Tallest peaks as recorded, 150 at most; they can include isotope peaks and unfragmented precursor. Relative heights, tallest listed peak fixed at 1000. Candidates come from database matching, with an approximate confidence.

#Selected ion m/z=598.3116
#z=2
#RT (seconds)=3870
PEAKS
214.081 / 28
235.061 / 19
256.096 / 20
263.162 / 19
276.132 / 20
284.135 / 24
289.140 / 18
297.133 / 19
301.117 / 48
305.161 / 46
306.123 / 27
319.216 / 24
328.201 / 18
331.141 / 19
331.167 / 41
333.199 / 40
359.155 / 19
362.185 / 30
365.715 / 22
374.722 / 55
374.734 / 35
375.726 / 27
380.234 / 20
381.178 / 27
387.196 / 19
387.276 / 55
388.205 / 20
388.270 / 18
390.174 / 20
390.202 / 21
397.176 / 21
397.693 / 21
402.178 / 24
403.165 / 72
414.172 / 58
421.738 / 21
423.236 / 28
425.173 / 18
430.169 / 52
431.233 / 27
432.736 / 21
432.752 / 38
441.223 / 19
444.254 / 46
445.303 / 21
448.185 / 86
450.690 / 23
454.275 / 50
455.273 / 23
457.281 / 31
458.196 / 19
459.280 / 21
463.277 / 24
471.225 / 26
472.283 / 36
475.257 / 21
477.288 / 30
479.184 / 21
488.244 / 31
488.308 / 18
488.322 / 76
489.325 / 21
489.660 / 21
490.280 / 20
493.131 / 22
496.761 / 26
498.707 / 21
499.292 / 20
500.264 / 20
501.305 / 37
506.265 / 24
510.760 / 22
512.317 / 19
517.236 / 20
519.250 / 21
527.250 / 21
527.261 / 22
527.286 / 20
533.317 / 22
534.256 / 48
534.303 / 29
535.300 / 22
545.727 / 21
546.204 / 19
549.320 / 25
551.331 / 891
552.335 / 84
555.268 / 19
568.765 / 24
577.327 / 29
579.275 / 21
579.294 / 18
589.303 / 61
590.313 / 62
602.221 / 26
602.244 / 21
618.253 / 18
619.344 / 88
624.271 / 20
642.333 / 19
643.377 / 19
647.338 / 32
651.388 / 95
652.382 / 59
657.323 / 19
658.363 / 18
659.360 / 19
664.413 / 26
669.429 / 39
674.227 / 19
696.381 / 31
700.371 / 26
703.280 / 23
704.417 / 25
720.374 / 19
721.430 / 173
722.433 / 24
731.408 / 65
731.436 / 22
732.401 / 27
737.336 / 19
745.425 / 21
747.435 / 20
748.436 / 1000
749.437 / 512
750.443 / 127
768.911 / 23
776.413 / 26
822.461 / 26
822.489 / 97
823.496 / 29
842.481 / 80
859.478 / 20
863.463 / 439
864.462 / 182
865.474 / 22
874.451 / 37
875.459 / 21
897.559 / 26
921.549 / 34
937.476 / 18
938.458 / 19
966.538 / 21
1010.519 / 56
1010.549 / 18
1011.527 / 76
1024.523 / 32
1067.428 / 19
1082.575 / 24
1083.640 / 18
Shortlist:
1. GGAFDPYTLVR (confidence 99%)
PTMs: none
Elemental formula: C55H82N14O16
Monoisotopic mass: 1194.6033 Da
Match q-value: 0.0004
Protein: Synaptogyrin-1 (SYNGR1, O43759)
Protein positions: 12-22
Protein's organism: Homo sapiens
Peptide ends: one end was not made by the enzyme
Peak annotations: 365.715 -> y6-18(2+), 374.722 -> y6(2+), 387.276 -> y3, 423.236 -> y7-18(2+), 430.169 -> b5-18, 448.185 -> b5, 475.257 -> int. PYTL, 488.322 -> y4, 489.325 -> y4 13C, 496.761 -> y8-18(2+), 589.303 -> parent-18(2+), 651.388 -> y5, 731.408 -> y6-17, 748.436 -> y6, 749.437 -> y6 13C, 750.443 -> y6 13C2, 863.463 -> y7, 864.462 -> y7 13C, 1010.519 -> y8

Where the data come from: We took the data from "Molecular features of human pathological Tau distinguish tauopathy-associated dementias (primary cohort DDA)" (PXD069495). Derived from Homo sapiens. Recorded for this sample: material: cerebral cortex; clinical group: Alzheimer disease; extract: sarkosyl-insoluble fraction. Protein digestion was performed with trypsin. Acquired on timsTOF Pro.